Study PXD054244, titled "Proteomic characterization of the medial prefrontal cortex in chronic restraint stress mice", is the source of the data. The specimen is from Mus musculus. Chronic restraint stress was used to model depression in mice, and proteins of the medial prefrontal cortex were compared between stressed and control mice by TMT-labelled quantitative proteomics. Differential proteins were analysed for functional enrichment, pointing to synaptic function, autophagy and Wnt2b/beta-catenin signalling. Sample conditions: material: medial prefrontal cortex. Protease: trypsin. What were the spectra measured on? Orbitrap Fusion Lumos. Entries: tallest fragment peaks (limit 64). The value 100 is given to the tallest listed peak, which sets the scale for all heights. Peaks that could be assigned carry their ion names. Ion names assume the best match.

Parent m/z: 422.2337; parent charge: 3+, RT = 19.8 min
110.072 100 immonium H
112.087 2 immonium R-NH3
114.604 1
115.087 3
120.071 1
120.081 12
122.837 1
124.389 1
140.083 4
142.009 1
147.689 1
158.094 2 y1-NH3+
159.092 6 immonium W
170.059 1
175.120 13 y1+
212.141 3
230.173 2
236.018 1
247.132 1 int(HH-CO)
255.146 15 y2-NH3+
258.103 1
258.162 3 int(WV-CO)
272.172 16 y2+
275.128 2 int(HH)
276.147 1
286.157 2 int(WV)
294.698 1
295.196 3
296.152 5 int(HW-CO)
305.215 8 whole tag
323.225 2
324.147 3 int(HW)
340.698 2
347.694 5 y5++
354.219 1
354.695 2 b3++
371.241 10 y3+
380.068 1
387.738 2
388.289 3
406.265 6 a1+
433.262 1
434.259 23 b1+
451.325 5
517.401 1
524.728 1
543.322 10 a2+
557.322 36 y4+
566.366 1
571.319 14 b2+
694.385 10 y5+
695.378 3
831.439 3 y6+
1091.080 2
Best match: (tmtpro)-EHHWVPR, 99%
Modified residues: a TMTpro tag on the N-terminus | Elemental formula: C52[13C]7H86N16[15N]2O13 | Calculated monoisotopic mass: 1263.6797 Da | Error: -0.4 ppm | Explained intensity: 82% | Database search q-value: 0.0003 | Protein's organism: Mus musculus | Precursor neutral mass: 1263.679 Da